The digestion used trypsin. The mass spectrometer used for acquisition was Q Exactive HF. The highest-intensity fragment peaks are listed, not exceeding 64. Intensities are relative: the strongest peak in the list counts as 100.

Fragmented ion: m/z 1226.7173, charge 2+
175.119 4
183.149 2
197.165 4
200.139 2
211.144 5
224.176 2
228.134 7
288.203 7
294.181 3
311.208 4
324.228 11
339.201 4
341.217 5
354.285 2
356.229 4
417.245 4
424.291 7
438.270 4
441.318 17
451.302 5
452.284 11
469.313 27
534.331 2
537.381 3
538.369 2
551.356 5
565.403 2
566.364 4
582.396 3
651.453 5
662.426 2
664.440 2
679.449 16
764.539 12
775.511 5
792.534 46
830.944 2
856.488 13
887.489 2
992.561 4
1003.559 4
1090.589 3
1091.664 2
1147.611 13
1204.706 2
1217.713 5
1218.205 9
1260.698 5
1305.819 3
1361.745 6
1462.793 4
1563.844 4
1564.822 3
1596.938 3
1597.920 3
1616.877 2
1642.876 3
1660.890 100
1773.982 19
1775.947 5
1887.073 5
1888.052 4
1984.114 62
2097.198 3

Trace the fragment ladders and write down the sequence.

The precursor at m/z 1226.7173, charge 2+, has a neutral mass of 2451.420 Da.

y-ion ladder, read starting at the C-terminus, from H2O plus a proton (19.018):
y1 175.119: +156.101 = R
y2 288.203: +113.084 = L/I
y3 417.245: +129.042 = E
y(n) 856.488: +439.243 = residues not identified by this step
y(n) 1003.559: +147.071 = F
y(n) 1090.589: +87.030 = S
y(n) 1147.611: +57.022 = G
y(n) 1260.698: +113.087 = L/I
y(n) 1361.745: +101.047 = T
y(n) 1462.793: +101.048 = T
y(n) 1563.844: +101.051 = T
y(n) 1660.890: +97.046 = P
y(n) 1773.982: +113.092 = L/I
y(n) 1887.073: +113.091 = L/I
y(n) 1984.114: +97.041 = P
y(n) 2097.198: +113.084 = L/I
Last y ion to MH+: 355.23 = residues not identified by this step

b series, N-terminal residue first, counted from a proton (1.007):
b(n) 356.229: +355.222 = residues not identified by this step
b(n) 469.313: +113.084 = L/I
b(n) 566.364: +97.051 = P
b(n) 679.449: +113.085 = L/I
b(n) 792.534: +113.085 = L/I
b(n) 1305.819: +513.285 = residues not identified by this step
b(n) 1596.938: +291.119 = a gap, perhaps Q + Y

Partial sequence: (355.222 Da)LPLLPTTTLGSF(439.243 Da)ELR. Leu and Ile weigh the same, so both are written L.

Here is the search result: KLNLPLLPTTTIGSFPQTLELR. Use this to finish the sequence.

355.222 Da is KLN, whose residues add up to 355.222.
439.243 Da is PQTL, whose residues add up to 439.243.
Total: 2451.410 Da calculated, 2451.420 Da from the precursor.

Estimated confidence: 99%
Ions assigned: 175.119 is y1, 183.149 is int(LP-CO), 200.139 is int(LN-CO), 211.144 is int(LP), 224.176 is b2-H2O, 228.134 is int(LN), 288.203 is y2, 324.228 is int(LPL), 339.201 is b3-NH3, 341.217 is int(LNL), 356.229 is b3, 417.245 is y3, 438.270 is int(LNLP), 441.318 is a4, 451.302 is b4-H2O, 452.284 is b4-NH3, 469.313 is b4, 538.369 is a5, 566.364 is b5, 651.453 is a6, 662.426 is b6-NH3, 679.449 is b6, 764.539 is a7, 775.511 is b7-NH3, 792.534 is b7, 830.944 is y15++, 856.488 is y7, 887.489 is y16++, 992.561 is y18++, 1003.559 is y8, 1090.589 is y9, 1147.611 is y10, 1217.713 is prec-H2O++, 1218.205 is prec-NH3++, 1260.698 is y11, 1305.819 is b12, 1361.745 is y12, 1462.793 is y13, 1563.844 is y14, 1596.938 is b15, 1642.876 is y15-H2O, 1660.890 is y15, 1773.982 is y16, 1887.073 is y17, 1984.114 is y18, 2097.198 is y19